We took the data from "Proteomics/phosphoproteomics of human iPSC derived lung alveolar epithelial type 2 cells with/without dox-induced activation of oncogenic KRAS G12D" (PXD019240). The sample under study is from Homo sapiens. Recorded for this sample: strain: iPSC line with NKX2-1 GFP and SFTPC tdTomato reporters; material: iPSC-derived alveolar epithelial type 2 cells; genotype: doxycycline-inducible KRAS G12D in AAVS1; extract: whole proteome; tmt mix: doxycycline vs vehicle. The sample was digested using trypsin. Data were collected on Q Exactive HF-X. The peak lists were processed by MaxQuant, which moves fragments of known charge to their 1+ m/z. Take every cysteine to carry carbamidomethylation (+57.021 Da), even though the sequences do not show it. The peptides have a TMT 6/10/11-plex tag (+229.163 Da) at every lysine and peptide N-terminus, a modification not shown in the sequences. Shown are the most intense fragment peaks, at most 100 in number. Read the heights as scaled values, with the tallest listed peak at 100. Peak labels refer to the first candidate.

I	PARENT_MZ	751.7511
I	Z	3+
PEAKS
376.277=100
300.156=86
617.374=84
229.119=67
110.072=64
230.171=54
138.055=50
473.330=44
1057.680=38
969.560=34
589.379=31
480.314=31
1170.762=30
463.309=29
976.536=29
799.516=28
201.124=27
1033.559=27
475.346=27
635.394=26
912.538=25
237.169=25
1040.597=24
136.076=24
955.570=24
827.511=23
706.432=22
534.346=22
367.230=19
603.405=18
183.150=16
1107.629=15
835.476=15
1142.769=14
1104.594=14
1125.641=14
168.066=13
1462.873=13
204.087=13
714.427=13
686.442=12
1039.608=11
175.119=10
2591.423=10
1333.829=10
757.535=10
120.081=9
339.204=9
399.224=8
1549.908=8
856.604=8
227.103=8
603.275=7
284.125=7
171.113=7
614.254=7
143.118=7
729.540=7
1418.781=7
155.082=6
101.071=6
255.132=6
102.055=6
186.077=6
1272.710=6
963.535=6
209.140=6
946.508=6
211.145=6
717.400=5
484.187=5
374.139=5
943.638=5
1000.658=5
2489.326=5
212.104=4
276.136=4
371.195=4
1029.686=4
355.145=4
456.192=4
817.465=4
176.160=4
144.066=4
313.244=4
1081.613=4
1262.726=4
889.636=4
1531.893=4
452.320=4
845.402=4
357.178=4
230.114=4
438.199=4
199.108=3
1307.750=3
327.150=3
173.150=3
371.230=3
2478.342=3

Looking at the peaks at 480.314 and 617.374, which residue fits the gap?
Peak-to-peak difference 137.060; matches histidine (H), residue mass 137.059.

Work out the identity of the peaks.
* 376.277 = y1+
* 463.309 = y2+
* 534.346 = y3+
* 635.394 = y4+
* 706.432 = y5+
* 835.476 = y6+
* 963.535 = y7+
* 367.230 = b1+
* 480.314 = b2+
* 617.374 = b3+
* 714.427 = b4+
* 827.511 = b5+
* 955.570 = b6+
* 1418.781 = b10+
* 817.465 = y6-H2O+
* 946.508 = y7-NH3+
* 1125.641 = b8-H2O+
* 1272.710 = b9-H2O+
* 452.320 = a2+
* 589.379 = a3+
* 799.516 = a5+
* 339.204 = int. PIQ
* 101.071 = imm. Q
* 102.055 = imm. E
* 110.072 = imm. H
* 120.081 = imm. F
* 230.171 = cleaved tag

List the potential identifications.
- HLHPIQTSFQEATASK (0.99)

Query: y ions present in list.
y1, y2, y3, y4, y5, y6 and y7.

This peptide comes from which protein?
Nuclear pore membrane glycoprotein 210 (NUP210, Q8TEM1), residues 1561 to 1576.

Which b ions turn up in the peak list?
b1, b2, b3, b4, b5, b6 and b10.

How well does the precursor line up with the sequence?
A theoretical m/z of 751.7512 puts the error at -0.2 ppm.